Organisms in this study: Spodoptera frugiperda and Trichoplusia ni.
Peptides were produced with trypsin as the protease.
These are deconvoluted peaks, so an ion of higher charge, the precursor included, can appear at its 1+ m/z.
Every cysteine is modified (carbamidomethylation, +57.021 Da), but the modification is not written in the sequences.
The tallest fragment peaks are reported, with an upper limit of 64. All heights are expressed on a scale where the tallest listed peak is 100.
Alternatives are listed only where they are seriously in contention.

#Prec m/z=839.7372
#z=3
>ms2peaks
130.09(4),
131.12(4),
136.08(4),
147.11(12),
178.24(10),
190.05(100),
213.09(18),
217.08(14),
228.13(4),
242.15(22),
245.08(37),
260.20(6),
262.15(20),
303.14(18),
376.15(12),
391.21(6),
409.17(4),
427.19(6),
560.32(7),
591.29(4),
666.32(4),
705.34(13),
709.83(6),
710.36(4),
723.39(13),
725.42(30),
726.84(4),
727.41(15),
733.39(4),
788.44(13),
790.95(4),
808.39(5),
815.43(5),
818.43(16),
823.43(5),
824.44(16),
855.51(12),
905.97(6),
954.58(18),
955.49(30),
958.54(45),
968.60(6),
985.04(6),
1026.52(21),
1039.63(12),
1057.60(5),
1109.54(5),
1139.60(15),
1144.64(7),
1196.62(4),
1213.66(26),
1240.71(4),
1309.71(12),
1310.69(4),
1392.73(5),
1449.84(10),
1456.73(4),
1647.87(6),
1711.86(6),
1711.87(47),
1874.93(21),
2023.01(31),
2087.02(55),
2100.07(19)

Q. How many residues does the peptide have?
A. Length: 22 residues.

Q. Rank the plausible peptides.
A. [Acetyl]-M[Oxidation]IQPDYPSAM[Oxidation]GLLAHLNSDELK, 0.99

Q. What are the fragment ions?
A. 147.11 [y1], 260.20 [y2], 591.29 [y5], 705.34 [y6], 818.43 [y7], 955.49 [y8], 1026.52 [y9], 1139.60 [y10], 1309.71 [y12], 1456.73 [y13], 1711.87 [y16], 1874.93 [y17], 2087.02 [y19], 190.05 [b1], 303.14 [b2], 130.09 [y1-NH3], 1647.87 [y16-CH4SO], 2023.01 [y19-CH4SO], 213.09 [int PD], 217.08 [int DE-CO], 228.13 [int LN], 242.15 [int IQ], 245.08 [int DE], 376.15 [int PDY], 136.08 [immonium Y]

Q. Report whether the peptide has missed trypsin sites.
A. Zero.

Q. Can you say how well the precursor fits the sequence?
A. By calculation the m/z is 839.7382, which means an error of -1.2 ppm.